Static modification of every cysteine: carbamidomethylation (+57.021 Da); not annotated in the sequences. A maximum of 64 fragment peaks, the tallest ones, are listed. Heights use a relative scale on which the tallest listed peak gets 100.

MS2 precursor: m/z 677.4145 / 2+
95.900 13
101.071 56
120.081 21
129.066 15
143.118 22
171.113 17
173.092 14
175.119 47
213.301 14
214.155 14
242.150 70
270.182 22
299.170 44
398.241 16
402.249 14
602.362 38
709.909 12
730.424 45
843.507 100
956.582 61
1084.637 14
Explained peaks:
175.12,y_1
402.25,y_3
602.36,y_5
730.42,y_6
843.51,y_7
956.58,y_8
1084.64,y_9
270.18,b_3
398.24,b_4
143.12,internal GL-CO
171.11,internal GL
214.16,internal LQ-CO
242.15,internal LQ
299.17,internal GLQ
101.07,Imm-Q
Top candidate: VGLQILQSLNLR (confidence 99%)
Modified residues: none; Calculated monoisotopic mass: 1352.8140 Da; Precursor mass error: +0.3 ppm; Matched intensity: 87%; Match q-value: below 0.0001; Order not fixed by the main ion series: V1-L3, S8-L9, N10-L11

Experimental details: The digest was prepared with trypsin. Acquired on Q Exactive HF.